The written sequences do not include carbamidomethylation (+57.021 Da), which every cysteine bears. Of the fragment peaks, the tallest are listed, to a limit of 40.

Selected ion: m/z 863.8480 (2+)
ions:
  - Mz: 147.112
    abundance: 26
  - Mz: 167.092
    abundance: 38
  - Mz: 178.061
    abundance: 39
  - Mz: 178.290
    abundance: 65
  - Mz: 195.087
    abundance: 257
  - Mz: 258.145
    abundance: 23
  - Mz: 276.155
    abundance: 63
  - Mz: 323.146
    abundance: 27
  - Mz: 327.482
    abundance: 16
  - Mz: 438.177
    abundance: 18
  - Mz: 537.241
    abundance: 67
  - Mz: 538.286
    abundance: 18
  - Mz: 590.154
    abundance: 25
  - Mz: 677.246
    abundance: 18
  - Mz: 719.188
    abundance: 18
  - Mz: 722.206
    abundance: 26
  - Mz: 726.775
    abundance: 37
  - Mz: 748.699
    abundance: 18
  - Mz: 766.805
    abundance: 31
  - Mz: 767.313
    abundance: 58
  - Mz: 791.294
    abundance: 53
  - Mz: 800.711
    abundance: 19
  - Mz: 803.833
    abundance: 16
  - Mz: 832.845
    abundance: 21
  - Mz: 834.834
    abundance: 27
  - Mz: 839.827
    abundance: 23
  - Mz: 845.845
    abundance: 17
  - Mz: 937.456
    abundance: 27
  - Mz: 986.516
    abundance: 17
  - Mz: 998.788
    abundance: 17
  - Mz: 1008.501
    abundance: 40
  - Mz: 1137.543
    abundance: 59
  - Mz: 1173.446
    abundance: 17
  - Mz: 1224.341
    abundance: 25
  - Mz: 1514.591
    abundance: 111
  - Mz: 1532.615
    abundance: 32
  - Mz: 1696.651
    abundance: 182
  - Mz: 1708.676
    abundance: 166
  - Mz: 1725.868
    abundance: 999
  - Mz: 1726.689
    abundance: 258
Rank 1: GHQDVEAAQAEYVEK + an iron(III) ion in place of three protons (+52.911 Da) (site open)
Est. probability: 90%
Taxon: Mus musculus; Neutral mass: 1725.681 Da
Peak assignments:
y_1: 147.112
a_2: 167.092
b_2: 195.087
y_2-H2O: 258.145
y_2: 276.155
b_3: 323.146
y_4: 538.286
b_5: 590.154
b_6: 719.188
y_13^2: 766.805
y_8: 937.456
y_9: 1008.501
y_10: 1137.543
y_13-H2O: 1514.591
y_13: 1532.615
parent: 1726.689

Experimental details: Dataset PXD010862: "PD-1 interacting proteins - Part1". The sample analysed here came from Mus musculus. The sample: material: CD4+ effector T cells; extract: Strep-Tactin affinity purification of PD-1 complexes. The protein sample was treated with trypsin for digestion. For these measurements the instrument was Orbitrap Fusion Lumos. The software merged each recognised isotope cluster into one peak at charge 1.